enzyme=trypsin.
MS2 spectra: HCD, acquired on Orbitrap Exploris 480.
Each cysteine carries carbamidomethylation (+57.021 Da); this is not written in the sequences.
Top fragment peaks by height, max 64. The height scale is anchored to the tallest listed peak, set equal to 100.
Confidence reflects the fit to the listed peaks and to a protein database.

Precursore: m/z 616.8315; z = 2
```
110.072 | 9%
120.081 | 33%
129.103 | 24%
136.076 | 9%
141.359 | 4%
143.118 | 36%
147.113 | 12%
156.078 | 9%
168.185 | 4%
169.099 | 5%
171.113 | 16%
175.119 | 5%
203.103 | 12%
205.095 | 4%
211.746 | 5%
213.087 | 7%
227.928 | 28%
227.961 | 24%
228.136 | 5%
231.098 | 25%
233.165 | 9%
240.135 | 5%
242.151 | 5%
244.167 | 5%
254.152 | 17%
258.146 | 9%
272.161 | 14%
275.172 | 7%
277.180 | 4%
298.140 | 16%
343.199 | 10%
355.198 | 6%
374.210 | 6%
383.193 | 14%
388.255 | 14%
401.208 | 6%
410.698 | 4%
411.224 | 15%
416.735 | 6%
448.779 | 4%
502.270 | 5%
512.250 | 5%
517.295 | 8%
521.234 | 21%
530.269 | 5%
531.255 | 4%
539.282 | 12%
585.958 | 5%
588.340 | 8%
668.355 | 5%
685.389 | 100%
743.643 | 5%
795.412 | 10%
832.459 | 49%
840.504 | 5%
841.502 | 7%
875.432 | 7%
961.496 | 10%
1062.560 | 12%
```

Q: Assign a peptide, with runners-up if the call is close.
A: GLTEFPAELQK
Estimated confidence: firm

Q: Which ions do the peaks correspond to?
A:
120.081  imm(F)
129.103  y1-H2O
143.118  a2
147.113  y1
169.099  internal PA
171.113  b2
203.103  internal TE-CO
213.087  internal TE-H2O
231.098  internal TE
242.151  internal LQ
244.167  a3
254.152  b3-H2O
258.146  y2-NH3
272.161  b3
275.172  y2
298.140  internal PAE
343.199  y6^2
383.193  b4-H2O
388.255  y3
401.208  b4
411.224  internal PAEL
416.735  y7^2
517.295  y4
530.269  b5-H2O
539.282  internal PAELQ
588.340  y5
668.355  y6-NH3
685.389  y6
832.459  y7
961.496  y8
1062.560  y9

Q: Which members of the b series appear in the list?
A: b2, b3 and b4.

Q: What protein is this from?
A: Leucine-rich repeat-containing protein 57 (Lrrc57, G5BM32, Heterocephalus glaber), residues 25 to 35.